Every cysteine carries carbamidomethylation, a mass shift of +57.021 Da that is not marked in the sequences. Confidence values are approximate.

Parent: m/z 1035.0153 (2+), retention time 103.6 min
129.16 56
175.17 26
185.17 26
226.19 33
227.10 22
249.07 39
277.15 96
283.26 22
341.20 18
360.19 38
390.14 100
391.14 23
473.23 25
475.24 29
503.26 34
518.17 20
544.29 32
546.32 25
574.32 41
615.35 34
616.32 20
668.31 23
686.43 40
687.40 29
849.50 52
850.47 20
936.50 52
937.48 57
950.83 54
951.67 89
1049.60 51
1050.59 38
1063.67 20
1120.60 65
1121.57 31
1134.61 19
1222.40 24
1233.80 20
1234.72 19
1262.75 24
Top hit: YDDPNAMGAALIAAAHAAGIR
Confidence: fairly confident, 90%
Alternatives: none close
Modified residues: none | Error: +0.0 ppm | Matched intensity: 11% | Bonds covered: 5 of 20 | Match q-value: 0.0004 | Source protein: Formiminoglutamate deiminase (hutF, A0QRN5) | Species: Mycolicibacterium smegmatis | Stretches of unproven order: Y1-M7, G8-A9, I12-I20
Peak labels: y_1+ (175.17), b_4-H2O+ (473.23), y_10+ (950.83), y_11+ (1063.67), y_12+ (1134.61), y_14+ (1262.75)

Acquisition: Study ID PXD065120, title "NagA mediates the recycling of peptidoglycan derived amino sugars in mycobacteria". organism=Mycolicibacterium smegmatis. Sample details: material: whole cells; medium: Middlebrook 7H9; time: mid-exponential phase (OD600 0.8); genotype: nagA deletion mutant. The digest was prepared with trypsin. MS/MS acquired on Orbitrap Fusion. Fragment masses are of low resolution, good to about 0.5 m/z.